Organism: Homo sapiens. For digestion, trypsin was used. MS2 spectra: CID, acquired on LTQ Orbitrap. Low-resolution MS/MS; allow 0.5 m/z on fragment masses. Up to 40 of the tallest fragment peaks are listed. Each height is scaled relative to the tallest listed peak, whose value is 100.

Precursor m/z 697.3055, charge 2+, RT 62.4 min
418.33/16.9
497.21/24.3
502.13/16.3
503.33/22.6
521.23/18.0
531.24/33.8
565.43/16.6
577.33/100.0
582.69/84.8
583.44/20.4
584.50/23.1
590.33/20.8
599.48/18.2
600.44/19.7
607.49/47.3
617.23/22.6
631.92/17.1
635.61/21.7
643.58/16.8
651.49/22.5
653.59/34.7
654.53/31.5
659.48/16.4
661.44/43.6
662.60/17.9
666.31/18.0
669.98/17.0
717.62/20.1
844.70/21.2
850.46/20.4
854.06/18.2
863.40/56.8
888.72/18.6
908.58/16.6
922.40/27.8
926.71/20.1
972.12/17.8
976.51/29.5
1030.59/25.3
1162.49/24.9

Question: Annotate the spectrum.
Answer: 418.33 [y3], 531.24 [y4], 1030.59 [y8], 590.33 [b5], 863.40 [b7], 976.51 [b8], 1162.49 [b9]

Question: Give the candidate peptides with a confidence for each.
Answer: SEFPESWLWNV
Certainty: almost certain

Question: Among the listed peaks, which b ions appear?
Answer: b5, b7, b8 and b9.

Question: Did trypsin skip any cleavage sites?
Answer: No.

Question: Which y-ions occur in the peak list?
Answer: y3, y4 and y8.

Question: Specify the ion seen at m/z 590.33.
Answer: The ion b5 accounts for m/z 590.33: the first 5 residues (SEFPE), charge 1+.